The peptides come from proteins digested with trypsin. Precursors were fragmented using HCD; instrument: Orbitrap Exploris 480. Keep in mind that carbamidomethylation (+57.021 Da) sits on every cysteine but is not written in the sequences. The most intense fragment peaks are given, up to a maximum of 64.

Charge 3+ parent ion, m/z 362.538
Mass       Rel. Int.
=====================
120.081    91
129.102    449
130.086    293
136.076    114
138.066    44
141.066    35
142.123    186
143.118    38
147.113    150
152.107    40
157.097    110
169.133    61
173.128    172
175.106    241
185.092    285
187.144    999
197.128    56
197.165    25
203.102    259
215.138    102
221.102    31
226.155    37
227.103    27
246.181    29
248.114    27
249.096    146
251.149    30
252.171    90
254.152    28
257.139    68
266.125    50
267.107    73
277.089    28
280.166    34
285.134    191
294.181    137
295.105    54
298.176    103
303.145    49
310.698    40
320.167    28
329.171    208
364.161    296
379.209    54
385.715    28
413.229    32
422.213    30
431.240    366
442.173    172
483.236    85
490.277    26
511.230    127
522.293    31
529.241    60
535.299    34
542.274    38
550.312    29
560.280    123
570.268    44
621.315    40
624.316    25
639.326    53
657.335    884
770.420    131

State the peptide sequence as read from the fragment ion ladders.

Taking the precursor at m/z 362.538 with its charge of 3+, we get a neutral mass of 1084.592 Da.

Reading the y ions from the C-terminus, with water plus a proton (19.018) as the start:
y1 147.113: +128.095 = K
y2 294.181: +147.068 = F
y3 431.240: +137.059 = H
y4 560.280: +129.040 = E
y5 657.335: +97.055 = P
y6 770.420: +113.085 = L/I
Gap between the last y ion and the whole peptide (MH+): 315.18 = a stretch that the mass alone does not identify

Sequence with mass gaps: <gap 315.18>LPEHFK. Read L as L or I.

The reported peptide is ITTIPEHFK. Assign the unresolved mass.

Gap 315.18 -> ITT (315.179)
The whole peptide comes to 1084.592 Da, against 1084.592 measured.

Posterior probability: 0.99
Peak annotations:
imm(F) 120.081
y_1-H2O 129.102
y_1-NH3 130.086
y_1 147.113
int TT-CO 175.106
int TT-H2O 185.092
a_2 187.144
b_2-H2O 197.128
int TT 203.102
b_2 215.138
int PE 227.103
int EH-H2O 249.096
int HF-CO 257.139
int EH 267.107
int HF 285.134
y_2 294.181
b_3-H2O 298.176
y_5-H2O++ 320.167
y_5++ 329.171
int PEH 364.161
y_6++ 385.715
y_3-H2O 413.229
y_3 431.240
int PEHF 511.230
y_4-H2O 542.274
y_4 560.280
y_5-H2O 639.326
y_5 657.335
y_6 770.420